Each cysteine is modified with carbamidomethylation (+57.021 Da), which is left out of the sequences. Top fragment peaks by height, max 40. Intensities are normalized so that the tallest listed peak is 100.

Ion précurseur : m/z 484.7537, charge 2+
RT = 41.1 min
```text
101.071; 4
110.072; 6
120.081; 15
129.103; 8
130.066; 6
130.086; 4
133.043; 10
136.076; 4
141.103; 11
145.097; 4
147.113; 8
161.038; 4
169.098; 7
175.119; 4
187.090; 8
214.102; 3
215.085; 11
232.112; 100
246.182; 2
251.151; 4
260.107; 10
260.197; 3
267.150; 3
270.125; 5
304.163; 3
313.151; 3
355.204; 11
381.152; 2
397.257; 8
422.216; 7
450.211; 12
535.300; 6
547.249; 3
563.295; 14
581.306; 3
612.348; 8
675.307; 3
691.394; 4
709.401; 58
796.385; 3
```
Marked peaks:
| m/z | ion |
|---|---|
| 101.071 | imm Q |
| 110.072 | imm H |
| 129.103 | y_1-H2O |
| 130.086 | y_1-NH3 |
| 133.043 | a_1 |
| 147.113 | y_1 |
| 232.112 | a_2 |
| 251.151 | int(HL) |
| 260.107 | b_2 |
| 260.197 | y_2 |
| 313.151 | int(PSQ) |
| 355.204 | y_6++ |
| 397.257 | y_3 |
| 450.211 | int(PSQH) |
| 563.295 | int(PSQHL) |
| 612.348 | y_5 |
| 691.394 | y_6-H2O |
| 709.401 | y_6 |
Best hit: CVPSQHLK
Match confidence: confident, 99%
PTMs: only the fixed ones
Theoretical neutral mass: 967.4909 Da
Explained intensity: 70%
Backbone bonds with an ion: 5 of 7
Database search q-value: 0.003
Species: Bombyx mori
Observed mass: 967.493 Da
Peptide ends: one end was not made by the enzyme
Order not fixed by the main ion series: C1-V2, S4-Q5

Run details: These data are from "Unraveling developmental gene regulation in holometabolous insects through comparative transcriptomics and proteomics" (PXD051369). The biological material was derived from Bombyx mori. Experimental condition: material: whole animal; time: pupa, day 3 post-pupation; stage: pupa. The protease here was trypsin. The fragmentation method was HCD, and the measurements were made on Orbitrap Exploris 480.